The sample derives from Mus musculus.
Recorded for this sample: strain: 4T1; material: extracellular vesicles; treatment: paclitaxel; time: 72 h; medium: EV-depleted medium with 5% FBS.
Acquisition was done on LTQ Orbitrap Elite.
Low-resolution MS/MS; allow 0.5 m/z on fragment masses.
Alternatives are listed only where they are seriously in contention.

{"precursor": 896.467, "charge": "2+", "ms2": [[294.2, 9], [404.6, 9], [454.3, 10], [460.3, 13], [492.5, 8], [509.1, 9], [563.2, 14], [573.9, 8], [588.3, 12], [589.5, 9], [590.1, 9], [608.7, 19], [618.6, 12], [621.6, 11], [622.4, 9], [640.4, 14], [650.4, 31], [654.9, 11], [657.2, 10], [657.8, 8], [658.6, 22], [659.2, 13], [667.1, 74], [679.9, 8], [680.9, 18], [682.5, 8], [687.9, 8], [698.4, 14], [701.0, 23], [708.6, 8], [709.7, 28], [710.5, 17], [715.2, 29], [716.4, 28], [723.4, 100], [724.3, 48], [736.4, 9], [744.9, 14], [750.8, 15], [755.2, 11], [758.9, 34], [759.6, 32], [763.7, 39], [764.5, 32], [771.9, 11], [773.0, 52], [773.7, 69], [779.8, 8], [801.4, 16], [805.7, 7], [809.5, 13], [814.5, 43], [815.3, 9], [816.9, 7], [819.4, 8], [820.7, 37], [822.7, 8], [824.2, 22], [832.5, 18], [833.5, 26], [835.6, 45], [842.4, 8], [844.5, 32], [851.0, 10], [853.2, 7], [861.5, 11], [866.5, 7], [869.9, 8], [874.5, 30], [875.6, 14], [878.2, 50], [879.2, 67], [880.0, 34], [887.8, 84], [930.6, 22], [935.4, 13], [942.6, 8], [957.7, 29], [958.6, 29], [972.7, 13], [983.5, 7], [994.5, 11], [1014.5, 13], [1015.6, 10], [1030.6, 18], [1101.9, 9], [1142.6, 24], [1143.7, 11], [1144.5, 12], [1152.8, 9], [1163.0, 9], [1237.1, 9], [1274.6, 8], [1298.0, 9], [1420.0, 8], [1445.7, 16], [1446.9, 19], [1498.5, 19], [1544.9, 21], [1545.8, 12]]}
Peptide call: HRVQELGHGC(cam)SALVTK [high]
Modified residues: carbamidomethylation on C10
Molecular formula: C75H126N26O23S
Theoretical neutral mass: 1790.9210 Da
Intensity explained: 27%
Cleavages seen: 10 of 15
Protein: Talin-1 (Tln1, P26039)
Residues: 1918-1933
Protein's organism: Mus musculus
Stretches of unproven order: H1-R2, V3-E5, S11-A12, T15-K16
Matched peaks:
| m/z | ion |
|---|---|
| 294.2 | b2 |
| 460.3 | y4 |
| 618.6 | y6 |
| 650.4 | b5 |
| 667.1 | b12^2 |
| 763.7 | b6 |
| 773.0 | b14^2 |
| 820.7 | b7 |
| 835.6 | y8 |
| 887.8 | p-18^2 |
| 957.7 | b8 |
| 972.7 | y9 |
| 1014.5 | b9 |
| 1015.6 | b9 13C |
| 1142.6 | y11 |
| 1143.7 | y11 13C |
| 1445.7 | b13 |
| 1544.9 | b14 |
| 1545.8 | b14 13C |